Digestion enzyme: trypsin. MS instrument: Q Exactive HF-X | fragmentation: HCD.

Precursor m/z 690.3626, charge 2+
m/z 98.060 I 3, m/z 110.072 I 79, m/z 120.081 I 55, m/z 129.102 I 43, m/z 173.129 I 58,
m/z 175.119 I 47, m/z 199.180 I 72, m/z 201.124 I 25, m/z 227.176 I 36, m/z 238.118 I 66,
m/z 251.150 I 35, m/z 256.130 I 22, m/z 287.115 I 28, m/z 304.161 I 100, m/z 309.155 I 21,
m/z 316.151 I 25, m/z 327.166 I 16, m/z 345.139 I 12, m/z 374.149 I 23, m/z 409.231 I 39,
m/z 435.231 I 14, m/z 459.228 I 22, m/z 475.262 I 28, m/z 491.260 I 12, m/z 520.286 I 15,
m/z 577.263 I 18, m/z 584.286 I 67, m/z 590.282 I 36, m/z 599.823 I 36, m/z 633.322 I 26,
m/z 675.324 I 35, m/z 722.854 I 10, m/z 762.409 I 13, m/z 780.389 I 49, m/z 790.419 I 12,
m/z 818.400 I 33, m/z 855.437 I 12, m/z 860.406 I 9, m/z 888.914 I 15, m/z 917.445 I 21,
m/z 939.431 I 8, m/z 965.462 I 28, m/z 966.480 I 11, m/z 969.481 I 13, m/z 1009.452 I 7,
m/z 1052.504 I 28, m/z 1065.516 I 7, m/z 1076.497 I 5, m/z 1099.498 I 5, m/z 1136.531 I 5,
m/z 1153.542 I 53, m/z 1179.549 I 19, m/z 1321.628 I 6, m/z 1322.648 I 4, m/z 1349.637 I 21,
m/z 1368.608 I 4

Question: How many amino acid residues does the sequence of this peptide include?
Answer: It contains 12 residues.

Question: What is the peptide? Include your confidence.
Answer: LLTSFEVDSVNR (confident)

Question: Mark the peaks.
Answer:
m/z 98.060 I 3 [?], m/z 110.072 I 79 [?], m/z 120.081 I 55 [imm. F], m/z 129.102 I 43 [?], m/z 173.129 I 58 [?],
m/z 175.119 I 47 [y_1], m/z 199.180 I 72 [a_2], m/z 201.124 I 25 [?], m/z 227.176 I 36 [b_2], m/z 238.118 I 66 [?],
m/z 251.150 I 35 [?], m/z 256.130 I 22 [?], m/z 287.115 I 28 [?], m/z 304.161 I 100 [?], m/z 309.155 I 21 [?],
m/z 316.151 I 25 [?], m/z 327.166 I 16 [?], m/z 345.139 I 12 [?], m/z 374.149 I 23 [?], m/z 409.231 I 39 [?],
m/z 435.231 I 14 [?], m/z 459.228 I 22 [?], m/z 475.262 I 28 [y_4], m/z 491.260 I 12 [?], m/z 520.286 I 15 [?],
m/z 577.263 I 18 [?], m/z 584.286 I 67 [?], m/z 590.282 I 36 [y_5], m/z 599.823 I 36 [?], m/z 633.322 I 26 [?],
m/z 675.324 I 35 [?], m/z 722.854 I 10 [?], m/z 762.409 I 13 [?], m/z 780.389 I 49 [?], m/z 790.419 I 12 [b_7],
m/z 818.400 I 33 [y_7], m/z 855.437 I 12 [?], m/z 860.406 I 9 [?], m/z 888.914 I 15 [?], m/z 917.445 I 21 [?],
m/z 939.431 I 8 [?], m/z 965.462 I 28 [y_8], m/z 966.480 I 11 [?], m/z 969.481 I 13 [?], m/z 1009.452 I 7 [?],
m/z 1052.504 I 28 [y_9], m/z 1065.516 I 7 [?], m/z 1076.497 I 5 [?], m/z 1099.498 I 5 [?], m/z 1136.531 I 5 [y_10-NH3],
m/z 1153.542 I 53 [y_10], m/z 1179.549 I 19 [?], m/z 1321.628 I 6 [?], m/z 1322.648 I 4 [?], m/z 1349.637 I 21 [?],
m/z 1368.608 I 4 [?]
Likely co-fragmented peptide: TVDFHFLTDER, charge 2, m/z 690.33; its peaks: 201.124 b_2, 304.161 y_2, 316.151 b_3, 633.322 y_5, 780.389 y_6, 917.445 y_7, 1076.497 b_9, 1179.549 y_9